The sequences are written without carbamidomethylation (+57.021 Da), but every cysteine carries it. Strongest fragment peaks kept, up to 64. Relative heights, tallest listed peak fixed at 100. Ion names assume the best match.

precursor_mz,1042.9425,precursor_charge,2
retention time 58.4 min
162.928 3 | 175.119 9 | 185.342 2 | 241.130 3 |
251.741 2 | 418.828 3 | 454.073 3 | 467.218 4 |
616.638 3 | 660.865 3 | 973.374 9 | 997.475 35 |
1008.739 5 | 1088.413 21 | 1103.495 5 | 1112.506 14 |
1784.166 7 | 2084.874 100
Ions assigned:
- y1, 175.119
- b2-NH3, 241.130
- y3, 467.218
- b7, 973.374
- y8, 997.475
- b8, 1088.413
- y9, 1112.506
- precursor, 2084.874
Sequences that fit:
1. TRNCYYDDACLSVYER (fairly confident)
Modifications: only the fixed ones | Explained intensity: 84% | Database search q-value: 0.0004 | Stretches of unproven order: T1-D7, A9-V13, Y14-E15

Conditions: Recorded for this sample: organism: Carassius carassius. Proteins were cut into peptides with trypsin. Measured on Q Exactive.